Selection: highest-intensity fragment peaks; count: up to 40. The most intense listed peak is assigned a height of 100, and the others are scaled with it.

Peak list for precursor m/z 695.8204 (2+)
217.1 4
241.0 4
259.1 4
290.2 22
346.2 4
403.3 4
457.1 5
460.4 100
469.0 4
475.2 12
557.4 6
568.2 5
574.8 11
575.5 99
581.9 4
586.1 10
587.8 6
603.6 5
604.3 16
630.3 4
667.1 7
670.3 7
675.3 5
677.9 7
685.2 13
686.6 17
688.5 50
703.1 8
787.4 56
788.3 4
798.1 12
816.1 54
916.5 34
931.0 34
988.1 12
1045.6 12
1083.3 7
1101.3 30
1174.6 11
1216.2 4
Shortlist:
  TDEEEVIDGIDR	99%
PTMs: none
Chemical formula: C56H91N15O26
Theoretical neutral mass: 1389.6260 Da
Precursor error: +0.2 ppm
Explained intensity: 84%
Cleavages seen: 9 of 11
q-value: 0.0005
Residues the ladder does not order: T1-D2, D11-R12
Identified fragments:
217.1 4 b2
241.0 4 n/a
259.1 4 n/a
290.2 22 y2
346.2 4 b3
403.3 4 y3
457.1 5 b4-H2O
460.4 100 y4
469.0 4 n/a
475.2 12 b4
557.4 6 y5-H2O
568.2 5 n/a
574.8 11 n/a
575.5 99 y5
581.9 4 n/a
586.1 10 b5-H2O
587.8 6 y10 2+
603.6 5 n/a
604.3 16 b5
630.3 4 n/a
667.1 7 n/a
670.3 7 y6-H2O
675.3 5 a6
677.9 7 n/a
685.2 13 b6-H2O
686.6 17 prec-H2O 2+
688.5 50 y6
703.1 8 b6
787.4 56 y7
788.3 4 y7 13C
798.1 12 n/a
816.1 54 b7
916.5 34 y8
931.0 34 n/a
988.1 12 n/a
1045.6 12 y9
1083.3 7 b10-H2O
1101.3 30 b10
1174.6 11 y10
1216.2 4 n/a

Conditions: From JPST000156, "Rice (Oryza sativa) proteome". The sample was taken from Oryza sativa. Sample conditions: material: undifferentiated cultured cells; extract: tryptic digest; fraction: SCX fraction 1. The digest was prepared with trypsin. The instrument used was LTQ Orbitrap. Fragment m/z values are accurate only to about 0.5.